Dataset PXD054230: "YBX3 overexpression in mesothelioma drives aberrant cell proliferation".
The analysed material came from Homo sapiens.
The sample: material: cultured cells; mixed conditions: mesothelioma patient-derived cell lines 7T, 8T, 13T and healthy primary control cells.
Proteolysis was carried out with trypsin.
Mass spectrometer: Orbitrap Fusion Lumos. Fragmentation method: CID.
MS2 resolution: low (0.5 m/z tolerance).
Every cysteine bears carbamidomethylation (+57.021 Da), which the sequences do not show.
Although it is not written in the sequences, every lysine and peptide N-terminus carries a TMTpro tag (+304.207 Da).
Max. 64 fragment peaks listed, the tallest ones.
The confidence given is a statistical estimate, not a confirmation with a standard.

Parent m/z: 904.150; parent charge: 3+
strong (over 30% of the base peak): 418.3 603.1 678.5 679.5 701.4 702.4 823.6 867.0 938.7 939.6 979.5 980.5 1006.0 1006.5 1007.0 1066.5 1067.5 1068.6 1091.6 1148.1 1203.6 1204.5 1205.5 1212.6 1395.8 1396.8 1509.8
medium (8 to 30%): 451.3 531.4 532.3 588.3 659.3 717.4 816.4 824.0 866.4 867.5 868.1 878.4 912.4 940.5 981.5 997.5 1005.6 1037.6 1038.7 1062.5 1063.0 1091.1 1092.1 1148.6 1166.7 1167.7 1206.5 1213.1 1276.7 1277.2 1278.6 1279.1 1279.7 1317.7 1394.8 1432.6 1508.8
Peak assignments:
* 588.3 = y5
* 701.4 = y6 +L
* 816.4 = y7 +D
* 979.5 = y8 +Y
* 1066.5 = y9 +S
* 1203.6 = y10 +H
* 659.3 = y11 2+ +L
* 531.4 = b2 +LI
* 678.5 = b3 +F
* 938.7 = b5 +PY
* 1037.6 = b6 +V
* 1166.7 = b7 +E
* 1279.7 = b8 +L
* 1394.8 = b9 +D
* 867.0 = b12 2+ +LHS
* 1005.6 = b14 2+ +YD
* 1062.5 = b15 2+ +L
* 1148.6 = b7-H2O
* 418.3 = y3 or b1
Suggested sequence: LIFPYVELDLHSYDLGIENR (confidence 0.99)
PTMs: only the fixed ones
Formula: C120[13C]7H193N27[15N]2O36
Calculated monoisotopic mass: 2709.4339 Da
Share of listed intensity explained: 28%
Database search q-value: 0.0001
Protein match: Isocitrate dehydrogenase [NADP] cytoplasmic (IDH1, O75874)
Position in protein: 30-49
Organism: Homo sapiens
Order not fixed by the main ion series: L1-I2, P4-Y5, G16-R20